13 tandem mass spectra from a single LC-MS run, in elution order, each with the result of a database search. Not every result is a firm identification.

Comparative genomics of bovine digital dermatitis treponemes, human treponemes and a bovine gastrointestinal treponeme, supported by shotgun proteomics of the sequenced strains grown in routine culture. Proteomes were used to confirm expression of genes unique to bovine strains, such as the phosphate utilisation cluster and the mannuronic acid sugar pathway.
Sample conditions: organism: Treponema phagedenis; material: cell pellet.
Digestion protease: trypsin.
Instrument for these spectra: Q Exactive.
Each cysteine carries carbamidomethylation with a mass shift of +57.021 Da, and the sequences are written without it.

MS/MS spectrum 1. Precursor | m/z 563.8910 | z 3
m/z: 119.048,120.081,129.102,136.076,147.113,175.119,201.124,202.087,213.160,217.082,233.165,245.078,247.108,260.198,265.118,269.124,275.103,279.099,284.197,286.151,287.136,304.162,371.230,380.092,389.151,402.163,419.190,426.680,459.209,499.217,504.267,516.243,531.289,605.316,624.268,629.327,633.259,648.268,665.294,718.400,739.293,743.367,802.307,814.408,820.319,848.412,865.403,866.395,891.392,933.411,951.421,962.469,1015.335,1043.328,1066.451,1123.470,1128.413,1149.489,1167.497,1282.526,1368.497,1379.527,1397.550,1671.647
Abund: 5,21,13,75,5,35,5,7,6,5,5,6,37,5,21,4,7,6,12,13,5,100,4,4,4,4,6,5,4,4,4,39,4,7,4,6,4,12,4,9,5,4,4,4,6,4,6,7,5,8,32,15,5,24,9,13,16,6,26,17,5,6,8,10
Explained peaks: 136.076 is immonium Y, 175.119 is y1, 217.082 is internal DT, 245.078 is internal DE, 265.118 is a2, 275.103 is b2-H2O, 279.099 is internal YD, 286.151 is y2-H2O, 287.136 is y2-NH3, 304.162 is y2, 402.163 is y3-NH3, 419.190 is y3, 499.217 is y4-NH3, 516.243 is y4, 629.327 is y5, 633.259 is y11-NH3++, 743.367 is y6, 814.408 is y7, 1043.328 is b9-H2O, 1066.451 is y9, 1149.489 is y10-H2O, 1167.497 is y10, 1282.526 is y11, 1368.497 is b12-H2O, 1397.550 is y12
Top hit: EYDDTDVANLPDER, carrying a calcium ion in place of two protons (+37.947 Da) at an undetermined site
Estimated confidence: 90%

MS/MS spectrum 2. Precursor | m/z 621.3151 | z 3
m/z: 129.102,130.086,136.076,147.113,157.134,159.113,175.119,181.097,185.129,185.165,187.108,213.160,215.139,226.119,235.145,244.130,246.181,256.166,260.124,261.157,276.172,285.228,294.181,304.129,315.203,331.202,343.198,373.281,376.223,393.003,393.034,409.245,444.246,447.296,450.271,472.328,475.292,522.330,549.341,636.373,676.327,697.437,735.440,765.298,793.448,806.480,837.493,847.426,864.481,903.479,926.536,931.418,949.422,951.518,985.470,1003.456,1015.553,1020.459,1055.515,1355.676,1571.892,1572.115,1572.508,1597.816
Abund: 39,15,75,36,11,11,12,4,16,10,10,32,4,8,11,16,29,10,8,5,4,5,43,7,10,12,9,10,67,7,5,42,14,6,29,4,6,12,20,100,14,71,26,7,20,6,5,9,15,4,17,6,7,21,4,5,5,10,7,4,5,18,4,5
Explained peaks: 129.102 is y1-H2O, 130.086 is y1-NH3, 136.076 is immonium Y, 147.113 is y1, 246.181 is y2, 409.245 is y3
Top hit: HAIRNNICRCTGYVK
Estimated confidence: 20%
Alternative assignments: NN(deam)FNQM(ox)VATQPQLIAR, probability 15%; NNFNQM(ox)VATQPQLIAR picked at isotope +1, probability 10%; N(deam)NFNQM(ox)VATQPQLIAR, probability 5%

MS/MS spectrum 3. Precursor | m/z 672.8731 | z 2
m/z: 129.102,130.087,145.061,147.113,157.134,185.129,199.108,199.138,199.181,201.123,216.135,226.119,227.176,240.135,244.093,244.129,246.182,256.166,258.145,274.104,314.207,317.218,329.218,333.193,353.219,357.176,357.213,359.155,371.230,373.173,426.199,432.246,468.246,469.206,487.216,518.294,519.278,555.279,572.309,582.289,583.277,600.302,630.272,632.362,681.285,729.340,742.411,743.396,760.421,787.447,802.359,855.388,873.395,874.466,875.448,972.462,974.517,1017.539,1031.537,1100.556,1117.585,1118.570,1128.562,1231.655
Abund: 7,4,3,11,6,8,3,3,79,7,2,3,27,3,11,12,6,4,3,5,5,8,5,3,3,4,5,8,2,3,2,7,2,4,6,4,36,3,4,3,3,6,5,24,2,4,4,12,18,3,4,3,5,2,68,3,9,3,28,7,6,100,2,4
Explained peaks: 129.102 is y1-H2O, 130.087 is y1-NH3, 145.061 is internal SG, 147.113 is y1, 199.181 is a2, 201.123 is internal LS, 226.119 is internal SGV-H2O, 227.176 is b2, 240.135 is internal LSG-H2O, 244.093 is internal DQ, 244.129 is internal SGV, 246.182 is y2, 258.145 is internal LSG, 274.104 is internal SN(deam)A, 314.207 is b3, 317.218 is y3, 353.219 is b4-H2O, 357.176 is internal DQI, 357.213 is internal LSGV, 359.155 is internal SGVD, 371.230 is b4, 373.173 is internal SN(deam)AV, 432.246 is y4, 519.278 is y5, 632.362 is y6, 742.411 is y7-H2O, 743.396 is y7-NH3, 760.421 is y7, 875.448 is y8, 974.517 is y9, 1031.537 is y10, 1100.556 is y11-H2O, 1118.570 is y11, 1231.655 is y12
Top hit: LLSGVDQISN(deam)AVK
Estimated confidence: 99%
PTMs: deamidation on N10
Chemical formula: C58H101N15O21
Calculated monoisotopic mass: 1343.7296 Da
Cleavages seen: 12 of 12

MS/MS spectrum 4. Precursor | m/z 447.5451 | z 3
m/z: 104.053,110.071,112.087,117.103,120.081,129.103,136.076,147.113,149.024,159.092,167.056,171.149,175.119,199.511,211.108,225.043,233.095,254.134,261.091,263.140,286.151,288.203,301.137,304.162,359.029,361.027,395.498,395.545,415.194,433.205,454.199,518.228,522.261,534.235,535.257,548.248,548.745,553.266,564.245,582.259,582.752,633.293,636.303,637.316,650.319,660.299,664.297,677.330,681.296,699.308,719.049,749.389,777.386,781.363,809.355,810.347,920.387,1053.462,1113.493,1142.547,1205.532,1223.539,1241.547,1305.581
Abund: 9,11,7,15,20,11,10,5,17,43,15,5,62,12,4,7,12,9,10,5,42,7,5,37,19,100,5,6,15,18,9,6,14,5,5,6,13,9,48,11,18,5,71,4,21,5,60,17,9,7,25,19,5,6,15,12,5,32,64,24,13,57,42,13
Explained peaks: 104.053 is immonium M, 112.087 is immonium R-NH3, 175.119 is y1, 211.108 is b2-NH3, 233.095 is internal ME-CO, 261.091 is internal ME, 286.151 is y2-H2O, 304.162 is y2, 415.194 is y3-H2O, 433.205 is y3, 548.248 is y9-H2O++, 564.245 is y4, 636.303 is a6, 660.299 is y5-NH3, 664.297 is b6, 677.330 is y5, 749.389 is a7, 777.386 is b7, 1113.493 is y9, 1223.539 is y10-H2O, 1241.547 is y10
Top hit: VQGLVEIMEER with a calcium ion in place of two protons (+37.947 Da); the site is not settled
Estimated confidence: 90%

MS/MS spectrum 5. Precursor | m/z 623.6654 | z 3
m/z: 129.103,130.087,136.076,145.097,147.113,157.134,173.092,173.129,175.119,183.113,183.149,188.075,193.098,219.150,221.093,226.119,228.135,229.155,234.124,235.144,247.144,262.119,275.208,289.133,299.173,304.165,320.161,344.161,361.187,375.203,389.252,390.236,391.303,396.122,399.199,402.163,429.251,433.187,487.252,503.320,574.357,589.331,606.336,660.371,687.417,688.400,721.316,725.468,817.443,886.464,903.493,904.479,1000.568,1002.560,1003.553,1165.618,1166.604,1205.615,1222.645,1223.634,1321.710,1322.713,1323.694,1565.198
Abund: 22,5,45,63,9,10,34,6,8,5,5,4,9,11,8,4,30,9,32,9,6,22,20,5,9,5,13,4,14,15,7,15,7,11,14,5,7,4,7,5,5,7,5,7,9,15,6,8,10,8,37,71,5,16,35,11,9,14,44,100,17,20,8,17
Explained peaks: 129.103 is y1-H2O, 130.087 is y1-NH3, 136.076 is immonium Y, 145.097 is a2, 147.113 is y1, 173.092 is b2, 193.098 is internal GY-CO, 219.150 is internal FV-CO, 221.093 is internal GY, 228.135 is internal IN, 234.124 is internal NF-CO, 247.144 is internal FV, 262.119 is internal NF, 275.208 is y2, 299.173 is internal AIN, 304.165 is internal FVG, 320.161 is internal VGY, 361.187 is internal NFV, 375.203 is internal INF, 390.236 is y3, 402.163 is internal SENA, 503.320 is y4, 574.357 is y5, 688.400 is y6, 817.443 is y7, 886.464 is y8-H2O, 904.479 is y8, 1003.553 is y9, 1166.604 is y10, 1205.615 is y11-H2O, 1223.634 is y11
Top hit: TAINFVGYVSENALN(deam)KK
Estimated confidence: 98%
PTMs: deamidation on N15
Chemical formula: C84H133N21O27
Calculated monoisotopic mass: 1867.9680 Da
Cleavages seen: 12 of 16

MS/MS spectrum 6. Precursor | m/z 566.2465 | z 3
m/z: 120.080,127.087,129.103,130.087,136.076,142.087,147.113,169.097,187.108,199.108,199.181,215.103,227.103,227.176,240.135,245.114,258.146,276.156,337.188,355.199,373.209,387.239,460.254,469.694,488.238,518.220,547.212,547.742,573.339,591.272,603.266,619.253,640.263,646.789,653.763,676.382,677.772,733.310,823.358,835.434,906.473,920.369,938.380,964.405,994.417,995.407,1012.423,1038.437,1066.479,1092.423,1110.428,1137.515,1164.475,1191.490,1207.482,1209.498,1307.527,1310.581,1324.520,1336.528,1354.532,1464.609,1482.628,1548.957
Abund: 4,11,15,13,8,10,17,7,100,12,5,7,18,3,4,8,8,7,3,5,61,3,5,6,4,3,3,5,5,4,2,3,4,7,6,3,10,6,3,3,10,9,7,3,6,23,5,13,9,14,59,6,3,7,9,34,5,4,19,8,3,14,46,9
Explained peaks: 129.103 is y1-H2O, 130.087 is y1-NH3, 147.113 is y1, 187.108 is y3++, 199.108 is internal PE-CO, 199.181 is internal IL-CO, 215.103 is b2, 227.103 is internal PE, 227.176 is internal IL, 258.146 is y2-H2O, 276.156 is y2, 355.199 is y3-H2O, 373.209 is y3, 488.238 is y4, 603.266 is y5, 646.789 is y11-H2O++, 733.310 is y13-NH3++, 1191.490 is b11-H2O, 1209.498 is b11, 1310.581 is y11, 1324.520 is b12, 1464.609 is y13-H2O, 1482.628 is y13
Top hit: DVGDESILNIDDPEK and a calcium ion in place of two protons (+37.947 Da), position not fixed by the fragments
Estimated confidence: 90%

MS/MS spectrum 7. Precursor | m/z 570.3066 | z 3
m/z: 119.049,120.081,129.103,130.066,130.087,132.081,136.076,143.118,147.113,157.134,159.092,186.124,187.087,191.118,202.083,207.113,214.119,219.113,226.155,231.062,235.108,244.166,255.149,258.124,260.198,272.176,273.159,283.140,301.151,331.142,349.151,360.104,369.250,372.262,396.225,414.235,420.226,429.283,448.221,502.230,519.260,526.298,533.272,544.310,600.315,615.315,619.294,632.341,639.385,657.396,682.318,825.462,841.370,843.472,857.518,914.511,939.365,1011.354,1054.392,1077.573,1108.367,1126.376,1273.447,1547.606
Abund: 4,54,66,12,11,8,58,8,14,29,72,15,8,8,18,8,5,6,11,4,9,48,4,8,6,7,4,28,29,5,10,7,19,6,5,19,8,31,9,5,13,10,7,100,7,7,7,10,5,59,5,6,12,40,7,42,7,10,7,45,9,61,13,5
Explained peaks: 120.081 is immonium F, 129.103 is y1-H2O, 130.087 is y1-NH3, 136.076 is immonium Y, 147.113 is y1, 157.134 is a2, 159.092 is immonium W, 186.124 is internal GK, 191.118 is internal AF-CO, 202.083 is internal SN, 207.113 is internal FS-CO, 214.119 is internal NV, 219.113 is internal AF, 226.155 is y2-H2O, 235.108 is internal FS, 244.166 is y2, 258.124 is internal AW, 283.140 is internal SNV-H2O, 301.151 is internal SNV, 331.142 is internal FSN-H2O, 349.151 is internal FSN, 372.262 is y3, 414.235 is internal LN(deam)GK, 429.283 is y4, 448.221 is internal FSNV, 533.272 is b5, 544.310 is y5, 615.315 is b6-NH3, 632.341 is b6, 657.396 is y6, 843.472 is y7, 914.511 is y8, 1077.573 is y9
Top hit: IAFSNVYAWLN(deam)GKPK
Estimated confidence: 99%
PTMs: deamidation on N11
Chemical formula: C82H121N19O21
Calculated monoisotopic mass: 1707.8984 Da
Cleavages seen: 10 of 14

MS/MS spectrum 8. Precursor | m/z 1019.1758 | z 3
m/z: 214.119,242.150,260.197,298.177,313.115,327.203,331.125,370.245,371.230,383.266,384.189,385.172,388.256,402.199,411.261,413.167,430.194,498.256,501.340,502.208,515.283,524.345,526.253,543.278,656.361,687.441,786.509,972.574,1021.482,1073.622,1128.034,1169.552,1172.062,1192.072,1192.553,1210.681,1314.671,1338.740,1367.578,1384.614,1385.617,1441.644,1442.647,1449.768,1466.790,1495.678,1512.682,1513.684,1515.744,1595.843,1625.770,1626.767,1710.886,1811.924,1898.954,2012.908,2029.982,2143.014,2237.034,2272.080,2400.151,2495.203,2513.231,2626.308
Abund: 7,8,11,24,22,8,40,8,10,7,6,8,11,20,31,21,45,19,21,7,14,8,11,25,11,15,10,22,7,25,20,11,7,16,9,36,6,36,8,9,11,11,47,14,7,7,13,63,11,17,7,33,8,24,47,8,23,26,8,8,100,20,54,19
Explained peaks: 242.150 is internal LQ, 260.197 is y2, 313.115 is b3-H2O, 331.125 is b3, 370.245 is y3-H2O, 371.230 is y3-NH3, 383.266 is internal VLLG, 388.256 is y3, 402.199 is a4, 413.167 is b4-NH3, 430.194 is b4, 501.340 is y4, 515.283 is a5, 526.253 is b5-NH3, 543.278 is b5, 656.361 is b6, 687.441 is y6, 786.509 is y7, 972.574 is y9, 1073.622 is y10, 1128.034 is y21-NH3++, 1172.062 is y22++, 1192.072 is y23-NH3++, 1210.681 is y11, 1338.740 is y13, 1442.647 is b14-H2O, 1449.768 is y14-NH3, 1466.790 is y14, 1595.843 is y15, 1811.924 is y17, 1898.954 is y18, 2029.982 is y19, 2272.080 is y21, 2400.151 is y23, 2495.203 is y24-H2O, 2513.231 is y24, 2626.308 is y25
Top hit: NTN(deam)VLLGAQNMSTDEQGAHTGEVSVLQLK
Estimated confidence: 90%
Alternative assignments: N(deam)TNVLLGAQNMSTDEQGAHTGEVSVLQLK, probability 5%
The doubt is over which residue is modified.
PTMs: deamidation on N3
Chemical formula: C127H211N37O48S
Calculated monoisotopic mass: 3054.4928 Da
Cleavages seen: 20 of 28

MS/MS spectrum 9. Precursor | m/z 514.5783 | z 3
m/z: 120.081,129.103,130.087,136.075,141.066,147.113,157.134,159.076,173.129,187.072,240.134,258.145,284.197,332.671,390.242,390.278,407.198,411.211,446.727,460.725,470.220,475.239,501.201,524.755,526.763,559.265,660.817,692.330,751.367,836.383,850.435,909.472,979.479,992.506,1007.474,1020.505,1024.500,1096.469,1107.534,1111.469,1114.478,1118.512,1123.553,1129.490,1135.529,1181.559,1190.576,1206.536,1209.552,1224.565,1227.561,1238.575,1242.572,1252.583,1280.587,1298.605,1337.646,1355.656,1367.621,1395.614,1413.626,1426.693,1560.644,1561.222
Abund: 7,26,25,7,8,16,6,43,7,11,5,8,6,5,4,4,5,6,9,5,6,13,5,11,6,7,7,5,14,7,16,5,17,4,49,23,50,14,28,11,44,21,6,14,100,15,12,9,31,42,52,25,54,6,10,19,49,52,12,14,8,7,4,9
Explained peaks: 129.103 is y1-H2O, 130.087 is y1-NH3, 147.113 is y1, 159.076 is a2, 187.072 is b2, 258.145 is y2-H2O, 407.198 is y3, 979.479 is a9, 1007.474 is b9, 1107.534 is a10, 1111.469 is y9-H2O, 1118.512 is b10-NH3, 1129.490 is y9, 1135.529 is b10, 1224.565 is y10-H2O, 1242.572 is y10, 1337.646 is y11-H2O, 1355.656 is y11, 1367.621 is a12, 1395.614 is b12, 1426.693 is y12
Top hit: DALLLQSVEQMEK + a calcium ion in place of two protons (+37.947 Da) (site open)
Estimated confidence: 90%

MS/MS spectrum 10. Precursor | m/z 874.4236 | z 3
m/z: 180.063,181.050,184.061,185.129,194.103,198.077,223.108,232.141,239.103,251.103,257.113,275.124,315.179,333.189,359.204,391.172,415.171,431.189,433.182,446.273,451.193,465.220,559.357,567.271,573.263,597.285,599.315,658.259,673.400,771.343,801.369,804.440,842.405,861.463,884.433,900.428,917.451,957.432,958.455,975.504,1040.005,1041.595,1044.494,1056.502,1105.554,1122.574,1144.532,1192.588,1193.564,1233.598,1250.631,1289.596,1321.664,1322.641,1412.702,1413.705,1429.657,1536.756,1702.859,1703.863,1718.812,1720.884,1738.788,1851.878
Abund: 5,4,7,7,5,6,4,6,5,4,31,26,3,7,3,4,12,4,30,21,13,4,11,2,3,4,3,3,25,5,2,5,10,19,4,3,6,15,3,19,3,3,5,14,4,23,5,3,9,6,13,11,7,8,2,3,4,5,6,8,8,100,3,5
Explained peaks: 185.129 is b2, 451.193 is y7++, 917.451 is b17++, 1144.532 is y9, 1413.705 is y12, 1851.878 is y16-H2O
Top hit: IASYEDAEVDLGLVDKDTFFEN(deam)K picked at isotope +2
Estimated confidence: 30%
Alternative assignments: IASYEDAEVDLGLVDKDTFFENK picked at isotope +3, probability 20%
Deamidation and a 13C precursor both add about 1 Da.

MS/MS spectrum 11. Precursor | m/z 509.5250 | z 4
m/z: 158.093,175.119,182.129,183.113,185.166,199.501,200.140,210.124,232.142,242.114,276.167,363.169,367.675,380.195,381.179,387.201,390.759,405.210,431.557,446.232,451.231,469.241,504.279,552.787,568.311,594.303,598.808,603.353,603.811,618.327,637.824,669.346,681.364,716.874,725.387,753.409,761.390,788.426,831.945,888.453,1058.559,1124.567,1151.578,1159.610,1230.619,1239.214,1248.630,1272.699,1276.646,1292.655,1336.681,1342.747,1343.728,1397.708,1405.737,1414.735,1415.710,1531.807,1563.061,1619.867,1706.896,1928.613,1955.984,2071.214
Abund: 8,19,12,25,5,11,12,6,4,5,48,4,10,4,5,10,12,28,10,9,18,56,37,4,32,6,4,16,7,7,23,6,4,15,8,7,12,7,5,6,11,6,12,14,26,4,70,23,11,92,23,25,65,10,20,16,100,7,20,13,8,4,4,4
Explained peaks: 158.093 is y1-NH3, 175.119 is y1, 200.140 is a2, 210.124 is b2-H2O, 276.167 is y2, 387.201 is y3-H2O, 405.210 is y3, 469.241 is b5-H2O, 504.279 is y4, 568.311 is b6-H2O, 603.353 is y5, 716.874 is y13-NH3++, 725.387 is y13++, 1336.681 is y12, 1414.735 is b14-H2O, 1415.710 is b14-NH3, 1531.807 is b15, 1619.867 is y15, 1706.896 is y16
Top hit: QVTSAVLPAVVTLDVVETR + a calcium ion in place of two protons (+37.947 Da) (site open)
Estimated confidence: 90%

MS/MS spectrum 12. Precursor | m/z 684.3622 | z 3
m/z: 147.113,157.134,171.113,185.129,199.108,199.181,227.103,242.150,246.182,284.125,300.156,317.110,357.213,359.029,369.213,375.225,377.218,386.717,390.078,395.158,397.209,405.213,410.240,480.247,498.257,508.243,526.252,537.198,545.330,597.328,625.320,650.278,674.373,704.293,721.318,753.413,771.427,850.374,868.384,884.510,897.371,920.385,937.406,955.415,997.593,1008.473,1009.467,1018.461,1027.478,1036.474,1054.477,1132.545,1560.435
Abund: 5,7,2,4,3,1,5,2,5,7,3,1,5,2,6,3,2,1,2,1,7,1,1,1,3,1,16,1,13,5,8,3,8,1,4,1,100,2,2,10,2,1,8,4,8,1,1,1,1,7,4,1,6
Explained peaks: 147.113 is y1, 157.134 is a2, 171.113 is internal LG, 185.129 is b2, 199.108 is internal PE-CO, 227.103 is internal PE, 242.150 is b3, 246.182 is y2, 284.125 is internal PEG, 300.156 is internal EGI, 317.110 is internal SND, 357.213 is y3-H2O, 375.225 is y3, 377.218 is a4, 397.209 is internal IPEG, 405.213 is b4, 526.252 is internal PEGIE, 545.330 is y5, 625.320 is internal PEGIEV, 674.373 is y6, 704.293 is b7-NH3, 721.318 is b7, 753.413 is y7-H2O, 771.427 is y7, 850.374 is b8-H2O, 868.384 is b8, 884.510 is y8, 937.406 is b9-H2O, 955.415 is b9, 997.593 is y9, 1036.474 is b10-H2O, 1054.477 is b10
Top hit: ALGYSNDFSVLIPEGIEVK
Estimated confidence: 99%
PTMs: none
Chemical formula: C94H147N21O30
Calculated monoisotopic mass: 2050.0623 Da
Cleavages seen: 14 of 18

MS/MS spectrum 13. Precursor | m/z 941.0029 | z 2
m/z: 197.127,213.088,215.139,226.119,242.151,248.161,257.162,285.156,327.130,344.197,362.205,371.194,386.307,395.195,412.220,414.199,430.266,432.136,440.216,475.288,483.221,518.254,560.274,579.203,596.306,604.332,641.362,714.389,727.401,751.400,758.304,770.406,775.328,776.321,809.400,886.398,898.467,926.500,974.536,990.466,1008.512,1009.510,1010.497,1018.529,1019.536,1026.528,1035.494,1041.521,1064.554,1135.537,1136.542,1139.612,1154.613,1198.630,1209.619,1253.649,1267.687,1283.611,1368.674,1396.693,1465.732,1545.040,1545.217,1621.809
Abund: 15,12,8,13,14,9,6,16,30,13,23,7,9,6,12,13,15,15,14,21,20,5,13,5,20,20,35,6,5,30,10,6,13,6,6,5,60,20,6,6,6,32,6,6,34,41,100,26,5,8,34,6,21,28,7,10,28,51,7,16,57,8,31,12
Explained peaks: 257.162 is a3, 285.156 is b3, 414.199 is b4, 430.266 is y4, 440.216 is internal VEPN, 483.221 is b5-H2O, 596.306 is b6-H2O, 641.362 is y6, 727.401 is b7, 770.406 is y7, 926.500 is y9, 1041.521 is y10, 1154.613 is y11, 1267.687 is y12
Top hit: (carb)-AGIESIIIDGVEPNPSVK
Estimated confidence: 80%